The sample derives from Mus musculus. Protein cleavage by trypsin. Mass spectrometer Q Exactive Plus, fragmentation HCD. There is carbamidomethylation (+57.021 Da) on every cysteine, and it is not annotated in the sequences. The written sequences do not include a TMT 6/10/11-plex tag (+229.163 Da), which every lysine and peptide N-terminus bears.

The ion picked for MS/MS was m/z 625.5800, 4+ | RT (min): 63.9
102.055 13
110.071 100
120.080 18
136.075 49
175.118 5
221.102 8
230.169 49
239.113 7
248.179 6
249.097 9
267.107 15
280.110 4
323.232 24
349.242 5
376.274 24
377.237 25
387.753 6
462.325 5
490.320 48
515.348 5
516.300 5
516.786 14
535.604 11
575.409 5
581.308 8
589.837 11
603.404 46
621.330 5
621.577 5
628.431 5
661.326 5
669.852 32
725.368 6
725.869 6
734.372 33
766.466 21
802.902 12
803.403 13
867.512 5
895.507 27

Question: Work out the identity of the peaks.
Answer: 376.274 is y1 +K; 323.232 is y3^2 +LR; 387.753 is y4^2 +E; 516.300 is y6^2 +QE; 589.837 is y7^2 +F; 669.852 is y8^2 +C; 734.372 is y9^2 +E; 802.902 is y10^2 +H; 535.604 is y10^3; 377.237 is b1 +F; 490.320 is b2 +L; 603.404 is b3 +I; 766.466 is b4 +Y; 895.507 is b5 +E; 516.786 is b6^2 +H; 581.308 is b7^2 +E; 661.326 is b8^2 +C; 515.348 is y2-17; 628.431 is y3-17; 725.368 is y9-18^2; 349.242 is a1; 462.325 is a2; 575.409 is a3; 867.512 is a5; 239.113 is int(EH-28); 249.097 is int(EH-18); 267.107 is int(EH); 102.055 is imm. E; 110.071 is imm. H; 120.080 is imm. F; 136.075 is imm. Y; 230.169 is cleaved tag; 725.869 is y9-18^2 iso1; 803.403 is y10^2 iso1

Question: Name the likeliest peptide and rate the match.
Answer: FLIYEHECFQEELRK
P(correct): 99%

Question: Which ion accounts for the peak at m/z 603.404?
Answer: m/z 603.404 = b3; the first 3 residues (FLI), charge 1+.